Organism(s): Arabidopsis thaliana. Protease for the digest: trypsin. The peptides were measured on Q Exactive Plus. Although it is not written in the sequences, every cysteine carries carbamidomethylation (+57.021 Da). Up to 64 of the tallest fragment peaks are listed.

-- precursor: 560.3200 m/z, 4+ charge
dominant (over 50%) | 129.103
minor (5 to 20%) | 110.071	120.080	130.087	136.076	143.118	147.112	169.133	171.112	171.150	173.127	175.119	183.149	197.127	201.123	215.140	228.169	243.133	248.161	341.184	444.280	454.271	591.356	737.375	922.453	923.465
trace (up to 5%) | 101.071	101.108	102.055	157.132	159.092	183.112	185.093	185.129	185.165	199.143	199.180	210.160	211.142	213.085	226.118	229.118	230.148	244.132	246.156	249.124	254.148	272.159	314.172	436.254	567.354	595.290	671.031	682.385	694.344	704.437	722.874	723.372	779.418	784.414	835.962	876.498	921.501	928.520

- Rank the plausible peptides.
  {"KVPDKLLDQSSVSHLFPVTK": "near certain, 99%"}

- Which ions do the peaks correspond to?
  129.10: y1-H2O
120.08: imm. F
147.11: y1
110.07: imm. H
444.28: y4
248.16: y2
130.09: y1-NH3
341.18: int. PDK
228.17: b2
591.36: y5
928.52: y8
704.44: y6
779.42: y14(2+)
211.14: b2-NH3
210.16: b2-H2O
671.03: y18(3+)
723.37: y13(2+) 13C
230.15: y2-H2O
101.07: imm. Q
835.96: y15(2+)
722.87: y13(2+)
101.11: a1

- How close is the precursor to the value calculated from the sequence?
  theoretical_mz=560.3178; error=+4.0 ppm.

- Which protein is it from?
  Proteasome subunit alpha type-6-B (PAA2, O81147), residues 55 to 74; it is shared, with other genes numbering 1.